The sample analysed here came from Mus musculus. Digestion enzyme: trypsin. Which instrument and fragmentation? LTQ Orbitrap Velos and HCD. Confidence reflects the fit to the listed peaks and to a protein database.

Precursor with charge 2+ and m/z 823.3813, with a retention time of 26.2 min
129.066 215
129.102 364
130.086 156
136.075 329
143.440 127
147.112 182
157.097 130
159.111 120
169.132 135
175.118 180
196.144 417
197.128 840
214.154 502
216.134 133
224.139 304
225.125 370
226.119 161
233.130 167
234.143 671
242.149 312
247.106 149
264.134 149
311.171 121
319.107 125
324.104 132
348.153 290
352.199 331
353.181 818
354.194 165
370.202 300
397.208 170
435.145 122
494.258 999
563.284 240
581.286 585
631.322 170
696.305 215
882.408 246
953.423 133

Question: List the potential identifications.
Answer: QLQYC(cam)ASVDSPYSK
Probability correct: 0.99
Other candidates: none close

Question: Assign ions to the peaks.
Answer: y4 (494.258), b3-NH3 (353.181), y2 (234.143), y5 (581.286), a2 (214.154), b2-NH3 (225.125), y1-H2O (129.102), b3-H2O (352.199), imm. Y (136.075), b2 (242.149), b2-H2O (224.139), b3 (370.202), int(SPY) (348.153), y8 (882.408), y5-H2O (563.284), y6 (696.305), y1 (147.112), y3 (397.208), y1-NH3 (130.086), y9 (953.423), y2-H2O (216.134), int(YC(cam)) (324.104), int(C(cam)AS) (319.107)

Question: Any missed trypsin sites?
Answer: Missed cleavages: none.

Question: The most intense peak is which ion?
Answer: The signal at m/z 494.258 is annotated y4: the last 4 residues (PYSK), charge 1+.

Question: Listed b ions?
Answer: b2 and b3.